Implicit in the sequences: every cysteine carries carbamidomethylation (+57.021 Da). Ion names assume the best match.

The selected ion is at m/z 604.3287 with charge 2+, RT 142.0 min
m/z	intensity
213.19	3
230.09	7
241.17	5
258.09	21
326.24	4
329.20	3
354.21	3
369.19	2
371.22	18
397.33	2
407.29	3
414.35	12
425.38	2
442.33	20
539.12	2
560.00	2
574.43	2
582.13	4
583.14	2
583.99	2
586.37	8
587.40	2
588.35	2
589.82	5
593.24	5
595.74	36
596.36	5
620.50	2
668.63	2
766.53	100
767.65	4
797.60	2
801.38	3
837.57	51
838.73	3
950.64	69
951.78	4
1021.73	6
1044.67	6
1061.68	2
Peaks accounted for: {"407.29": "y3 +FLK", "766.53": "y6 +PFD", "837.57": "y7 +A", "950.64": "y8 +L", "1021.73": "y9 +A", "258.09": "b2 +WA", "371.22": "b3 +L", "442.33": "b4 +A", "801.38": "b7 +PFD", "1061.68": "b9 +FL", "241.17": "b2-NH3", "414.35": "a4", "595.74": "prec-H2O++", "767.65": "y6 M+1", "838.73": "y7 M+1", "951.78": "y8 M+1"}
Suggested sequence: WALAPFDFLK (99%)
Calculated mass: 1206.6437 Da; Error: -0.7 ppm; Intensity explained: 81%; Bonds covered: 6 of 9; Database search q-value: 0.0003; Species: Bacillus subtilis; Neutral mass: 1206.643 Da; Order not fixed by the main ion series: P5-D7, F8-L9

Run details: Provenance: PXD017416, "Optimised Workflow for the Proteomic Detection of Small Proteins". Sample species: Bacillus subtilis subsp. subtilis str. 168. Recorded for this sample: strain: 168 trp+; material: cells; extract: Lys-C digest; method: LTQ Orbitrap Elite, CID. Acquired with CID fragmentation. MS2 resolution: low (0.5 m/z tolerance).